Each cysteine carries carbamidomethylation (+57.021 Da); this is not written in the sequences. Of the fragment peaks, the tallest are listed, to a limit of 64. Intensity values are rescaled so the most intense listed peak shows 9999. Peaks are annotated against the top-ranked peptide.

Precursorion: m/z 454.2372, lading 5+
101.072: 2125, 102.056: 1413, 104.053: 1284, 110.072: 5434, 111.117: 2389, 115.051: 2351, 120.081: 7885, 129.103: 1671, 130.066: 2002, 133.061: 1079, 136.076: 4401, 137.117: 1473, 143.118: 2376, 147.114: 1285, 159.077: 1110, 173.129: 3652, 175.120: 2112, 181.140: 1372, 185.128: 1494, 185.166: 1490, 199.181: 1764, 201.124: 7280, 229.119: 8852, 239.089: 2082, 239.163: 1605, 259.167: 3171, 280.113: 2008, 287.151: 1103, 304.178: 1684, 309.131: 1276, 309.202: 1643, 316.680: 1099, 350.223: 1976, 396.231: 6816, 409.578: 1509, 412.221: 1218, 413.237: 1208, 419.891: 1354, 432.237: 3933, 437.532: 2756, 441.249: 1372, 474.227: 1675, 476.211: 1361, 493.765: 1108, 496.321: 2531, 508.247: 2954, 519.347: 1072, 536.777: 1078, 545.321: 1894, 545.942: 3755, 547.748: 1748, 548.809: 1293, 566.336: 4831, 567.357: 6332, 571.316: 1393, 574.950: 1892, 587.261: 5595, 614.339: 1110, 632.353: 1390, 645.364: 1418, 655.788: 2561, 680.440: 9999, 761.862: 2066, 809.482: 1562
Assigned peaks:
175.120	y1 +R
476.211	y4 +DAD
587.261	y10++
655.788	y11++ +H
437.532	y11+++
761.862	y13++ +LV
508.247	y13+++
545.942	y14+++ +I
574.950	y15+++ +S
304.178	b2 +FR
432.237	b3 +Q
545.321	b4 +L
632.353	b5 +S
316.680	b5++
287.151	b2-NH3
614.339	b5-H2O
101.072	immonium Q
110.072	immonium H
120.081	immonium F
Plausible peptides: {"FRQLSILVHPDKNQDDADR": 0.99}
Chemical formula: C97H155N31O32
Protein match: DnaJ homolog subfamily C member 8 (DNAJC8, O75937)
Position in protein: 77-95
Species: Homo sapiens

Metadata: Species: Homo sapiens. The sample: strain: Jurkat; extract: K-GG peptide immunoprecipitation; method: SILAC triple labelling (light/medium/heavy), basic reversed-phase fractionation; fraction: basic reversed-phase fraction 1. Proteins were cut into peptides with trypsin. Fragmentation method: HCD.